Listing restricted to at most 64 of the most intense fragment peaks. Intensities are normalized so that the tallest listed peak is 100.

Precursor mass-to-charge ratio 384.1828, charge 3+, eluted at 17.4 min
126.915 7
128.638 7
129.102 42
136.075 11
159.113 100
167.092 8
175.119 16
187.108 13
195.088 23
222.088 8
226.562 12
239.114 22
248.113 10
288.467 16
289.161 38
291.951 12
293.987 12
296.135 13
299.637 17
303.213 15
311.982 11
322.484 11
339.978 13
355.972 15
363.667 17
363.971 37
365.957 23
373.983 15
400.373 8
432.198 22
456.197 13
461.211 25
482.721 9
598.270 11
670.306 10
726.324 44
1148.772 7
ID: SVTHGAHGDGGR
Chance of being right: 99%
PTMs: none | Elemental formula: C45H71N19O17 | Calculated monoisotopic mass: 1149.5275 Da | Explained intensity: 57% | Backbone bonds with an ion: 7 of 11 | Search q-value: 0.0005 | Order not fixed by the main ion series: S1-V2, G5-A6, G8-D9
Ions assigned: a2 at 159.113 | y8 at 726.324 | y3 at 289.161 | y5 at 461.211 | int HG at 195.088 | y9^2+ at 432.198 | int TH at 239.114 | y6^2+ at 299.637 | y8^2+ at 363.667 | y9^3+ at 288.467 | y1 at 175.119 | b2 at 187.108 | int THG at 296.135 | y6 at 598.270 | y10^2+ at 482.721 | int HG-28 at 167.092

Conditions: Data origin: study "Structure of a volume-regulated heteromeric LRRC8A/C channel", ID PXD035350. The study's record names Homo sapiens and Mus musculus. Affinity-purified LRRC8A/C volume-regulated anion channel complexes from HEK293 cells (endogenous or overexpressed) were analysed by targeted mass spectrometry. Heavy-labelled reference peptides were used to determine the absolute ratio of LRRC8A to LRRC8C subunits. Digestion enzyme: trypsin. The measurements were made on Orbitrap Exploris 480.